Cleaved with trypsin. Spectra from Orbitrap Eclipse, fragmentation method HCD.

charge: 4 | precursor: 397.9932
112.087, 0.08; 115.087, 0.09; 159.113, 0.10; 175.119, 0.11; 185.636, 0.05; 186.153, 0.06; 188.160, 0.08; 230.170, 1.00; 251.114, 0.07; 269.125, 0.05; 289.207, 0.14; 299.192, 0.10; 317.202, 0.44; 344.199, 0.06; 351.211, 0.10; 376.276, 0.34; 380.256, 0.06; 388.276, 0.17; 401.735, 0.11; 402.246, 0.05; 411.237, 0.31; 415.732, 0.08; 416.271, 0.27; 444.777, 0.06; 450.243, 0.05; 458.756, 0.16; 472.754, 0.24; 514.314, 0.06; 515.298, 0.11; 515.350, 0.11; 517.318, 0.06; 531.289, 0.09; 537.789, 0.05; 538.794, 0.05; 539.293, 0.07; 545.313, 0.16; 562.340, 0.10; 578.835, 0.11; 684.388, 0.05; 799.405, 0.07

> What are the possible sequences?
(tmt)-SVERENIRK(tmt) (almost certain, 99%)

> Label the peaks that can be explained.
230.17 -> intact tag, 317.20 -> b1, 376.28 -> y1, 416.27 -> b2, 472.75 -> b6(2+), 388.28 -> a2, 545.31 -> b3, 289.21 -> a1, 578.84 -> y7-NH3(2+), 515.35 -> y2-NH3, 351.21 -> b4(2+), 415.73 -> b5(2+), 112.09 -> imm R-NH3, 517.32 -> a3, 514.31 -> y6-NH3(2+), 444.78 -> y5(2+), 380.26 -> y4(2+), 684.39 -> b4-NH3

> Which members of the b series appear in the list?
b1, b2, b3, b4, b5 and b6.

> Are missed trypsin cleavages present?
It contains 2, located after R4 and R8.